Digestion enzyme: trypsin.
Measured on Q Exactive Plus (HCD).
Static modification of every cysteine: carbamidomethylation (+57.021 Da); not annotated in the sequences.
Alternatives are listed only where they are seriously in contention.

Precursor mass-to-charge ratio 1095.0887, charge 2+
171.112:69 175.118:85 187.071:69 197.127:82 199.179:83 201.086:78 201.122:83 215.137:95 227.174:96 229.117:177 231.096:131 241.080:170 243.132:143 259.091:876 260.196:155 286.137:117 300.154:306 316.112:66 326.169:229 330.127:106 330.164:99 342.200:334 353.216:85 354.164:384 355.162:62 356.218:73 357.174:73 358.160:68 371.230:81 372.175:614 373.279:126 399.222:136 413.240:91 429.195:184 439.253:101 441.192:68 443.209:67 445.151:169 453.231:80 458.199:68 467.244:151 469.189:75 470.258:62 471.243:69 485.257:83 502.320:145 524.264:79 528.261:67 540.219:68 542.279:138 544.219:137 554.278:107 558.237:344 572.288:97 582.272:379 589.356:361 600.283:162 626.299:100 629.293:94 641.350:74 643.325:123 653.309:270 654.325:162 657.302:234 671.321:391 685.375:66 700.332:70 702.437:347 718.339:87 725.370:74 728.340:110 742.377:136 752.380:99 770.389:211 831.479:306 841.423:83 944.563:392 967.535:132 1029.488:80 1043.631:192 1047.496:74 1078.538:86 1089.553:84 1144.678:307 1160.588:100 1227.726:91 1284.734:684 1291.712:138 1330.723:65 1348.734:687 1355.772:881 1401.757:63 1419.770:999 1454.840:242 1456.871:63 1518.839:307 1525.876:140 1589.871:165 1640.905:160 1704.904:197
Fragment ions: 171.112 = internal AV, 187.071 = internal DA, 199.179 = internal IL-CO, 201.122 = internal TV, 215.137 = internal EI-CO, 227.174 = internal IL, 229.117 = internal LD, 231.096 = a_2, 241.080 = b_2-H2O, 243.132 = internal EI, 259.091 = b_2, 260.196 = y_2, 286.137 = internal DAV, 300.154 = internal LDA, 330.164 = internal ELS, 342.200 = internal ILD, 354.164 = b_3-H2O, 356.218 = internal EIL, 357.174 = internal DAVA, 372.175 = b_3, 373.279 = y_3, 399.222 = internal LDAV, 413.240 = internal ILDA, 467.244 = b_4-H2O, 471.243 = internal EILD, 485.257 = b_4, 502.320 = y_4, 572.288 = a_5, 582.272 = b_5-H2O, 589.356 = y_5, 600.283 = b_5, 643.325 = a_6, 653.309 = b_6-H2O, 671.321 = b_6, 702.437 = y_6, 752.380 = b_7-H2O, 770.389 = b_7, 831.479 = y_7, 841.423 = b_8, 944.563 = y_8, 1043.631 = y_9, 1144.678 = y_10, 1284.734 = y_12-CH4SO, 1291.712 = y_11, 1330.723 = y_12-H2O, 1348.734 = y_12, 1355.772 = y_13-CH4SO, 1401.757 = y_13-H2O, 1419.770 = y_13, 1454.840 = y_14-CH4SO, 1518.839 = y_14, 1525.876 = y_15-CH4SO, 1589.871 = y_15, 1640.905 = y_16-CH4SO, 1704.904 = y_16
Candidates, best first: {"EEILDAVAGM[Oxidation]TVLELSELIK": 0.99}
PTMs: oxidation on M10
Chemical formula: C96H165N21O34S
Intensity explained: 74%
Bonds covered: 17 of 19
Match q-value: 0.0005